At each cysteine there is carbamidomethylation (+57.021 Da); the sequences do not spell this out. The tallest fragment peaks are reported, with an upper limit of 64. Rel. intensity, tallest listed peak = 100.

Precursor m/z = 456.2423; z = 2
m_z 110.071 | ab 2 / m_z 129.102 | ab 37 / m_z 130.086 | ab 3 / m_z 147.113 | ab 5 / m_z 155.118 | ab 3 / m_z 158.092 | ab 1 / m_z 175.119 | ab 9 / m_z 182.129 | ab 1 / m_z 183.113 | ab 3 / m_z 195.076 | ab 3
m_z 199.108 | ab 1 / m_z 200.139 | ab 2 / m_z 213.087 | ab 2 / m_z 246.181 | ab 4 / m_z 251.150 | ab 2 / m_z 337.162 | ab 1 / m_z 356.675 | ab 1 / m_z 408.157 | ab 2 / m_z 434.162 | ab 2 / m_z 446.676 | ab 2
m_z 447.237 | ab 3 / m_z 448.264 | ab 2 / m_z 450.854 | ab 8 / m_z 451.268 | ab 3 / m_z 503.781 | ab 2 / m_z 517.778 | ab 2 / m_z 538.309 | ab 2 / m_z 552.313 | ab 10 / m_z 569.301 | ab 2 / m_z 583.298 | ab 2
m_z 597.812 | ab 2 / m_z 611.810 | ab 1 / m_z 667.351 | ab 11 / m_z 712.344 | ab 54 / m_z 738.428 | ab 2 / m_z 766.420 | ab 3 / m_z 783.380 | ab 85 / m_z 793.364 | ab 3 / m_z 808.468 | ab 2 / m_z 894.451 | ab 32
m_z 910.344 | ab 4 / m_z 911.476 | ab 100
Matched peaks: 911.476: precursor, 783.380: y6, 712.344: y5, 552.313: y4, 175.119: y1, 451.268: y3, 447.237: precursor-H2O 2+, 183.113: b2-NH3, 200.139: b2, 158.092: y1-NH3, 182.129: b2-H2O, 356.675: y5 2+
Possible peptides:
1. KACTYIR (almost certain, 99%)
PTMs: only the fixed ones
Elemental formula: C39H66N12O11S
Intensity explained: 65%
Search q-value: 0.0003
From protein: Dolichyl-diphosphooligosaccharide--protein glycosyltransferase subunit 2 (RPN2, P04844)
Protein positions: 70-76
Residues the ladder does not order: Y5-I6

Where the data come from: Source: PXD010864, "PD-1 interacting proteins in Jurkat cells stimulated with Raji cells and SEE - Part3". The sample was prepared from Homo sapiens. Proteolytic enzyme: trypsin. Acquisition was done on Orbitrap Fusion Lumos. Peaks come from MaxQuant's processed lists, in which most multiply charged fragments are given as 1+.